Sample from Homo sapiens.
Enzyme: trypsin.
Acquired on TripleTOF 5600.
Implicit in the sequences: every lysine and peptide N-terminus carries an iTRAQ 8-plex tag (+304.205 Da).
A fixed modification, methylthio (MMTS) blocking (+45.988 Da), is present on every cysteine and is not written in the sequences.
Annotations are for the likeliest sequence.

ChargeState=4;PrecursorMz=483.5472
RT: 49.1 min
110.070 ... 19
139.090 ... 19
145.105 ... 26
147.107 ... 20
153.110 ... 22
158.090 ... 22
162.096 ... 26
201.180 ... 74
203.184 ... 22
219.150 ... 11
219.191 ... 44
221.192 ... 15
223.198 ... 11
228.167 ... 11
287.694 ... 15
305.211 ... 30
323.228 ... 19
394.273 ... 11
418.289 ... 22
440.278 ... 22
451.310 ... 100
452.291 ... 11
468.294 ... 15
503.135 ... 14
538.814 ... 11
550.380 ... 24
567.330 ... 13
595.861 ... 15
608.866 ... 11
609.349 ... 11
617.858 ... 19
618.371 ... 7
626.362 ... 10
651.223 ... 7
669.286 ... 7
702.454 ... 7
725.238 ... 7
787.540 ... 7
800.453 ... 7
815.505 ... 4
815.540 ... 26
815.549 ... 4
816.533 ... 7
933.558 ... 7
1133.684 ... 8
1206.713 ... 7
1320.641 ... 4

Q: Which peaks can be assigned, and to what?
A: 451.31 [y1], 550.38 [y2], 418.29 [b1], 287.69 [b2^2], 702.45 [b3], 815.54 [b4], 538.81 [b6^2], 1133.68 [b7], 567.33 [b7^2], 617.86 [b8^2], 608.87 [b8-H2O^2], 609.35 [b8-NH3^2], 787.54 [a4], 305.21 [tag ion]

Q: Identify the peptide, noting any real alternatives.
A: LRQIFNGTFVK (confident, 99%)

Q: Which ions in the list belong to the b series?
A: b1, b2, b3, b4, b6, b7 and b8.

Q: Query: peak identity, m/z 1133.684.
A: You are looking at b7 at m/z 1133.684, which corresponds to the first 7 residues (LRQIFNG), charge 1+.